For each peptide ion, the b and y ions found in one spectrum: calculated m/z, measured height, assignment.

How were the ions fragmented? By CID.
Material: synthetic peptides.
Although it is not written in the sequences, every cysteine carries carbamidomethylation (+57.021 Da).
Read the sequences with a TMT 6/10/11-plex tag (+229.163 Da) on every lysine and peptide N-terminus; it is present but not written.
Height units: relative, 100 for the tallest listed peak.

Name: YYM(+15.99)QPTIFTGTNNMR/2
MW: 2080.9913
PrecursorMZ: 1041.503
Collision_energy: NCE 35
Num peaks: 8
393.23 29 b1
556.30 29 b2
793.36 14 y7
831.39 29 b4
940.43 43 y8
1142.58 29 b7
1251.61 100 y11
1379.67 14 y12

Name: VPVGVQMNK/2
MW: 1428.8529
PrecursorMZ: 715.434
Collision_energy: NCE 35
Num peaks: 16
329.24 39 b1
376.28 4 y1
490.32 6 y2
525.36 4 b3
551.32 34 y8++
582.38 3 b4
621.36 7 y3
681.45 5 b5
749.42 10 y4
809.51 2 b6
848.49 2 y5
905.51 10 y6
940.55 2 b7
1004.58 1 y7
1054.59 2 b8
1101.63 100 y8

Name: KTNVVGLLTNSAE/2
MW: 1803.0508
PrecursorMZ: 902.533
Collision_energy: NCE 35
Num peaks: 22
420.17 1 y4
521.22 5 y5
529.34 53 b6++
585.88 100 b7++
587.43 14 b1
634.30 7 y6
642.43 92 b8++
688.48 4 b2
692.95 68 b9++
747.39 1 y7
749.97 59 b10++
793.49 82 b11++
802.52 24 b3
804.41 8 y8
829.01 71 b12++
1000.66 75 b5
1002.55 4 y10
1057.68 18 b6
1170.76 54 b7
1283.85 45 b8
1384.89 13 b9
1498.94 1 b10

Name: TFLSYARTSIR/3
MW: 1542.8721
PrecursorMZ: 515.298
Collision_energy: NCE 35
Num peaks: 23
175.12 27 y1
188.12 2 y3++
288.20 2 y2
316.70 1 y5++
331.22 7 b1
352.21 6 y6++
375.24 9 y3
433.75 9 y7++
476.28 33 y4
477.26 14 y8++
478.29 38 b2
533.80 5 y9++
534.81 27 b7++
585.33 9 b8++
591.37 32 b3
607.34 19 y10++
628.85 86 b9++
632.38 2 y5
678.40 48 b4
685.39 100 b10++
841.47 13 b5
912.50 4 b6
1256.68 3 b9